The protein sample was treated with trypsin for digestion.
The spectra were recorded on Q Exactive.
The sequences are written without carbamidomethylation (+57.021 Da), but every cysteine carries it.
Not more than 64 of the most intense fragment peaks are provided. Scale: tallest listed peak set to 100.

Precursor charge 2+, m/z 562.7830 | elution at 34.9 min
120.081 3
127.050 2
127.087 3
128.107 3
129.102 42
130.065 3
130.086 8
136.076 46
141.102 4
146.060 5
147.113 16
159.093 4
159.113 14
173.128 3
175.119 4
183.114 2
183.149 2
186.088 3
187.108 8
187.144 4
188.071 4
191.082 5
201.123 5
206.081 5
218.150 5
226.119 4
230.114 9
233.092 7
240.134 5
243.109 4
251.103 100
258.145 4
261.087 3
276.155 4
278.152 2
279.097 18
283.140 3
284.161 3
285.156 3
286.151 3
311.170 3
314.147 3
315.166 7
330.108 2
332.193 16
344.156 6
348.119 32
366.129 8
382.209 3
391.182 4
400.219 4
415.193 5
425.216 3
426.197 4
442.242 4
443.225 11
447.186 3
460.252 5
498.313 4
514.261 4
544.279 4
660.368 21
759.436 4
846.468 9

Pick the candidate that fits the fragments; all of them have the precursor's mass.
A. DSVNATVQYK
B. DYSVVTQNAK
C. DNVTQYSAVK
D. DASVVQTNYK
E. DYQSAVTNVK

B = DYSVVTQNAK. Matched fragment ions of the b and y series: 1 for A, 9 for B, 2 for C, 1 for D and 3 for E.

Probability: 0.99
Assignments: y(1) +K at 147.113; y(2) +A at 218.150; y(3) +N at 332.193; y(4) +Q at 460.252; y(6) +VT at 660.368; y(7) +V at 759.436; y(8) +S at 846.468; b(2) +DY at 279.097; b(3) +S at 366.129; y(1)-H2O at 129.102; y(1)-NH3 at 130.086; y(2)-NH3 at 201.123; y(3)-NH3 at 315.166; y(4)-H2O at 442.242; y(4)-NH3 at 443.225; b(2)-H2O at 261.087; b(3)-H2O at 348.119; b(4)-H2O at 447.186; a(2) at 251.103; SV-CO internal at 159.113; NA internal at 186.088; SV internal at 187.108; TQ internal at 230.114; QN internal at 243.109; QNA internal at 314.147; TQN internal at 344.156; TQNA internal at 415.193; imm Y at 136.076